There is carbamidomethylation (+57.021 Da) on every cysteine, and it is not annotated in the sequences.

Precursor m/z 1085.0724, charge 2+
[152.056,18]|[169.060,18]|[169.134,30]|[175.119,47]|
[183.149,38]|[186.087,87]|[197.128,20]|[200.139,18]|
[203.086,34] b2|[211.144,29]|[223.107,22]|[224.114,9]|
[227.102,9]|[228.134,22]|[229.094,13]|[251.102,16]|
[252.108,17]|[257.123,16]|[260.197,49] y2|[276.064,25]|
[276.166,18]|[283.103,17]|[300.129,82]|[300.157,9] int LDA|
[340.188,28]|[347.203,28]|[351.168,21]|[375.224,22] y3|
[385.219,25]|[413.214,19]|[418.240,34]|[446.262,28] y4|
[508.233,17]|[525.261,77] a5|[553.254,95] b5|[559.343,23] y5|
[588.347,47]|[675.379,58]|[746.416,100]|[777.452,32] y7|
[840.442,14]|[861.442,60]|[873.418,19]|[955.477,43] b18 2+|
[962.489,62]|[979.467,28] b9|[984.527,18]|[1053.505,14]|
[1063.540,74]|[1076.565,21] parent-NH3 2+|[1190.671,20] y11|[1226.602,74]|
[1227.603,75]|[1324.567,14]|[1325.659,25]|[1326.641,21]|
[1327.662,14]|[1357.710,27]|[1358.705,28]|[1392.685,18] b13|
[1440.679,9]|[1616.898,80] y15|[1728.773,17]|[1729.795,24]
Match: AMVNHPLTDKGLDAFLADIK
Assignment confidence: strong, 90%
Molecular formula: C97H157N25O29S; Monoisotopic mass: 2168.1300 Da; Bond coverage: 8 of 19; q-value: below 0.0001; Taxon: Ruegeria pomeroyi; Precursor neutral mass: 2168.130 Da; Stretches of unproven order: A1-M2, V3-H5, P6-D9, K10-D13, A14-F15, I19-K20

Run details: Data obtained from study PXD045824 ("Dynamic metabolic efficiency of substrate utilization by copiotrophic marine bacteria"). The study covers Alteromonas macleodii and Ruegeria pomeroyi DSS-3. Conditions of this sample: strain: DSS-3; material: cells; medium: glucose + acetate. Cleavage enzyme: trypsin. Run on Orbitrap Fusion.